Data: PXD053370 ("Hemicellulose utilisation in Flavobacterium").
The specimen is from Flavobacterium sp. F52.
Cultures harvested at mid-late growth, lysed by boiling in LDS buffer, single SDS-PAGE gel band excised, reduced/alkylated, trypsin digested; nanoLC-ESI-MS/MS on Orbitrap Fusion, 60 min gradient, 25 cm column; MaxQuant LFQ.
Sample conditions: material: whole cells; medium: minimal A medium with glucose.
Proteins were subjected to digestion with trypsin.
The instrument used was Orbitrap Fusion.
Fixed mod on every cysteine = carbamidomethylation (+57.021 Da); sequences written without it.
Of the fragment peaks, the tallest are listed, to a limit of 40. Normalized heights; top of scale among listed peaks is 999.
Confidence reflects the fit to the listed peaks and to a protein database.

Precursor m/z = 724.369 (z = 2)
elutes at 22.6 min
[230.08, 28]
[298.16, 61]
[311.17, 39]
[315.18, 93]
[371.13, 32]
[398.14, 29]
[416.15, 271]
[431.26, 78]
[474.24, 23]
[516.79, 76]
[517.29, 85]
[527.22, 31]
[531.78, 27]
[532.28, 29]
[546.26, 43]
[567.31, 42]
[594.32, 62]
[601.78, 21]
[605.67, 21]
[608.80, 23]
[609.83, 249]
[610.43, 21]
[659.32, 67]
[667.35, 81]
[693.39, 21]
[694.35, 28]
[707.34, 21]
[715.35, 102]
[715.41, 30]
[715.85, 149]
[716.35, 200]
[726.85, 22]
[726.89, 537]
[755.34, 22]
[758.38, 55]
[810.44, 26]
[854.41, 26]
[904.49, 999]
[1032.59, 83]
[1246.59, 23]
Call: NDWKPNVYGQVK (prob. 99%)
Calculated mass: 1446.7256 Da; Share of listed intensity explained: 70%; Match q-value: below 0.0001; Measured neutral mass: 1446.723 Da; Order taken from the database: P5-N6, G9-Q10, V11-K12
Marked peaks: 431.26 [y(4)] | 594.32 [y(5)] | 693.39 [y(6)] | 904.49 [y(8)] | 1032.59 [y(9)] | 516.79 [y(9) 2+] | 609.83 [y(10) 2+] | 667.35 [y(11) 2+] | 230.08 [b(2)] | 416.15 [b(3)] | 755.34 [b(6)] | 854.41 [b(7)] | 601.78 [b(10) 2+] | 398.14 [b(3)-H2O] | 527.22 [b(4)-NH3] | 715.35 [parent-H2O 2+] | 715.85 [parent-NH3 2+] | 315.18 [internal-WK] | 474.24 [internal-PNVY] | 517.29 [y(9) 2+ M+1] | 716.35 [parent-NH3 2+ M+1]